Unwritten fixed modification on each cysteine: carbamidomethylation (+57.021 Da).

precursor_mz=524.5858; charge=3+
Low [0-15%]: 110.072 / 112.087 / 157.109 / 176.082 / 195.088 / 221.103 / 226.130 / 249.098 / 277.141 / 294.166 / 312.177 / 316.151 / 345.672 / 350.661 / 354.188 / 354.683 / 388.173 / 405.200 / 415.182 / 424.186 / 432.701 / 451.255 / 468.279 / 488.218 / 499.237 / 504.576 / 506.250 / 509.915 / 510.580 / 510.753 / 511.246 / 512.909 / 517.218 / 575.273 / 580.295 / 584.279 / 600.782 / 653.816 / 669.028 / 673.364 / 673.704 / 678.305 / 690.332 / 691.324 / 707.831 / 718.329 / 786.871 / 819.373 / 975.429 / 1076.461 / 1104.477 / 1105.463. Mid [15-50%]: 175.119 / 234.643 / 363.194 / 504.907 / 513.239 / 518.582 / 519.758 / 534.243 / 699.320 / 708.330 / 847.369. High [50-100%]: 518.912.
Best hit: (-17.03)-QHREPSEQEHRR [high]
Modifications: cyclisation to pyroglutamate on the N-terminus; Calculated mass: 1570.7349 Da; Matched intensity: 77%; Backbone bonds with an ion: 9 of 11; Protein match: Smad nuclear-interacting protein 1 (SNIP1, Q8TAD8); Protein's organism: Homo sapiens; Observed mass: 1570.736 Da; Residues the ladder does not order: Q1-H2, H10-R11
Fragment assignments:
mz,ion
110.072,H immonium
112.087,R-NH3 immonium
157.109,y1-H2O
175.119,y1
221.103,a2
226.130,y3-NH3++
234.643,y3++
249.098,b2
294.166,internal-HR
316.151,b5++
350.661,b6-H2O++
354.188,y5-H2O++
354.683,y5-NH3++
363.194,y5++
388.173,b3-NH3
405.200,b3
415.182,b7-H2O++
424.186,b7++
451.255,y3-NH3
468.279,y3
488.218,b8++
506.250,a4
510.753,y8-H2O++
511.246,y8-NH3++
517.218,b4-NH3
518.582,precursor-H2O+++
518.912,precursor-NH3+++
519.758,y8++
534.243,b4
575.273,y9-H2O++
580.295,y4-NH3
584.279,y9++
653.816,y10-NH3++
690.332,a6
699.320,b11++
718.329,b6
819.373,a7
847.369,b7
975.429,b8
1104.477,b9

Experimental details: Sampled organism(s): Homo sapiens. Digest: trypsin. The fragments were produced by HCD.